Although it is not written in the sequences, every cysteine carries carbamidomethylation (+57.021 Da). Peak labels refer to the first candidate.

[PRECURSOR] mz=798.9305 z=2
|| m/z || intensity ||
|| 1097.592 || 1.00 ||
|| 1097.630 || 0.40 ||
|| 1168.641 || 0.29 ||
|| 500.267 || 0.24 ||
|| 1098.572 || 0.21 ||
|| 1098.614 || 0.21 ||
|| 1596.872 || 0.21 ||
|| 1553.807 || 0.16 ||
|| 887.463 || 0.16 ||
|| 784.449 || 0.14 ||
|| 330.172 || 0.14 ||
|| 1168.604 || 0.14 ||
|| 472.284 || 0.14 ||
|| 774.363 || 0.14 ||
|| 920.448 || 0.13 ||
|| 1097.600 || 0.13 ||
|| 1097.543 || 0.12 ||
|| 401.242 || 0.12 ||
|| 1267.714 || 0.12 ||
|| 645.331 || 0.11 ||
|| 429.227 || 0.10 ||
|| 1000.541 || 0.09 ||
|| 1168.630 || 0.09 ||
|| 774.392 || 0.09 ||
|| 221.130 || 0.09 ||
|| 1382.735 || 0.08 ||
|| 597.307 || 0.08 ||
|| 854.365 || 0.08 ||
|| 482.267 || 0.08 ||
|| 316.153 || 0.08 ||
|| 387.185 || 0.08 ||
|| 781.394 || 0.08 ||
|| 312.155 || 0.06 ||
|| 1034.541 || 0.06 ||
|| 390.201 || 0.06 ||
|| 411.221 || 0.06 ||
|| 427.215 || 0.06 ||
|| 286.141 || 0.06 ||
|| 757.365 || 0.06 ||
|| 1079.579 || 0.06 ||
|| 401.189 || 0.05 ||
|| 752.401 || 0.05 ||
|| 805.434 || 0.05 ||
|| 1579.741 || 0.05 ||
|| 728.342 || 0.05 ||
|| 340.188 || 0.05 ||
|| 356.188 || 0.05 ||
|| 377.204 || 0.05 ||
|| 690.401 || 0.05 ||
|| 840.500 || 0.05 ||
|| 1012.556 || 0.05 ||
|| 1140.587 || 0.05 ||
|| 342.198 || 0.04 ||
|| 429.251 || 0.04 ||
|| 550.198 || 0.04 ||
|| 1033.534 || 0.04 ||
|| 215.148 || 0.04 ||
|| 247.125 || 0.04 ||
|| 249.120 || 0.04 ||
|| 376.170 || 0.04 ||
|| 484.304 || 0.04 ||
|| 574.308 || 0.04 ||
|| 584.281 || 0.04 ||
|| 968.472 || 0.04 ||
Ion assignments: 645.331 is y6, 774.363 is y7 +E, 887.463 is y8 +I, 1000.541 is y9 +L, 1097.592 is y10 +P, 1168.630 is y11 +A, 1267.714 is y12 +V, 1382.735 is y13 +D, 330.172 is b3 +LTD, 429.227 is b4 +V, 500.267 is b5 +A, 1079.579 is y10-H2O, 312.155 is b3-H2O, 411.221 is b4-H2O, 482.267 is b5-H2O, 401.242 is a4, 286.141 is internal DVA, 387.185 is internal TDVA
Rank 1: LTDVAPLIEAQEAAR (confidence 99%)
Molecular formula: C69H117N19O24 | Calculated mass: 1595.8519 Da | Precursor mass error: -3.4 ppm | Share of listed intensity explained: 40% | Bonds covered: 8 of 14 | From protein: Elongation factor Ts (tsf, Q4ZWS7) | Residues: 105-119 | Organism: Pseudomonas syringae | Order not fixed by the main ion series: L1-T2, A10-R15

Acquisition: Organism: Pseudomonas syringae. Proteins were proteolysed with trypsin. MS used: TripleTOF 5600.